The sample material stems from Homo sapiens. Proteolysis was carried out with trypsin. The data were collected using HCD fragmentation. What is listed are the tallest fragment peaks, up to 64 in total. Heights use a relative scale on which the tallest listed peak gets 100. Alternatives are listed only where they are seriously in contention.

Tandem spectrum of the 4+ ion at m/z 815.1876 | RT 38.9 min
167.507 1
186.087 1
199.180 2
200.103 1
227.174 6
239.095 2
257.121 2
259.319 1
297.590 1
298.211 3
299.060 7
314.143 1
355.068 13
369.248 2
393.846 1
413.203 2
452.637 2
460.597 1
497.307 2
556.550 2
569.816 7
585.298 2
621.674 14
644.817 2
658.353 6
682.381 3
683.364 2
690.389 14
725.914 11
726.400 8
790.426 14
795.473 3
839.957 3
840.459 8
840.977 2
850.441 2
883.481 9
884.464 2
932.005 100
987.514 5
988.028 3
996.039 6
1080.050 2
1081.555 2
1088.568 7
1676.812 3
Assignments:
* 186.087 = int. QG
* 199.180 = a2
* 200.103 = int. AQ
* 227.174 = b2
* 257.121 = int. AQG
* 298.211 = b3
* 314.143 = int. QGQ
* 369.248 = b4
* 413.203 = int. PSVE
* 460.597 = y13+++
* 497.307 = b5
* 621.674 = y18+++
* 682.381 = b7
* 690.389 = y13++
* 725.914 = y14++
* 790.426 = y7
* 795.473 = b8
* 839.957 = y16++
* 840.459 = y16++ M+1
* 883.481 = y17++
* 932.005 = y18++
* 987.514 = y19-NH3++
* 996.039 = y19++
* 1080.050 = y22-NH3++
* 1088.568 = y22++
Assignment: ILAAQGQLSAQGGAQPSVEAPAAPRPTATQLTR as its M+1 isotope (85%)
Calculated monoisotopic mass: 3255.7324 Da; Bonds covered: 14 of 32; Protein: Mitochondrial glutamate carrier 1 (SLC25A22, Q9H936); Position in protein: 143-175; Neutral mass: 3256.721 Da (M+1 peak); Order taken from the database: G6-Q7, S9-Q11, G12-A14, V18-E19, P21-P26, T27-R33